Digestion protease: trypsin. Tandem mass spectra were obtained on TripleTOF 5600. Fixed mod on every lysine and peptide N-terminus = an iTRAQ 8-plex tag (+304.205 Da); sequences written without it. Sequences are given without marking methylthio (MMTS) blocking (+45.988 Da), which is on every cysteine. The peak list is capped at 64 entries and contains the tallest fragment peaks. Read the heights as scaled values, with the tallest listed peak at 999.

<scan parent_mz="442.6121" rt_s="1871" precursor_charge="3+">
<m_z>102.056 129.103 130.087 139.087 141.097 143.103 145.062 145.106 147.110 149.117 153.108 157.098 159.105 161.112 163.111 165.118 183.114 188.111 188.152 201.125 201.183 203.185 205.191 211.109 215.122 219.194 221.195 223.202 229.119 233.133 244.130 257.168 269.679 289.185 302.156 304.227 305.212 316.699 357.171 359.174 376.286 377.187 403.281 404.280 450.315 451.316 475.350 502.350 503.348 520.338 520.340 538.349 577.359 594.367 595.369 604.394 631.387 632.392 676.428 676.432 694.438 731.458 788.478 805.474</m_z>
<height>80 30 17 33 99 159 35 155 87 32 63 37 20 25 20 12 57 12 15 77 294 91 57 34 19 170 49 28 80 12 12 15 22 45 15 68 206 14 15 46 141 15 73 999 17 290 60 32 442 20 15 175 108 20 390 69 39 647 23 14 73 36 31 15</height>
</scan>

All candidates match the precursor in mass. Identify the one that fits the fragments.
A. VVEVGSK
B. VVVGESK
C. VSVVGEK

VVEVGSK (A). In terms of matched b and y ions, the counts are 10 for A, 6 for B and 2 for C.

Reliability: 99%
Labelled peaks:
  102.056 E immonium
  129.103 internal VG-CO
  145.062 internal GS
  157.098 internal VG
  201.125 internal VE-CO
  211.109 internal VE-H2O
  229.119 internal VE
  244.130 internal VGS
  269.679 y2²⁺
  289.185 y3-H2O²⁺
  305.212 tag ion
  376.286 a1
  404.280 b1
  451.316 y1
  475.350 a2
  503.348 b2
  520.340 y2-H2O
  538.349 y2
  577.359 y3-H2O
  595.369 y3
  604.394 a3
  632.392 b3
  676.428 y4-H2O
  694.438 y4
  731.458 b4
  788.478 b5
  805.474 y5-H2O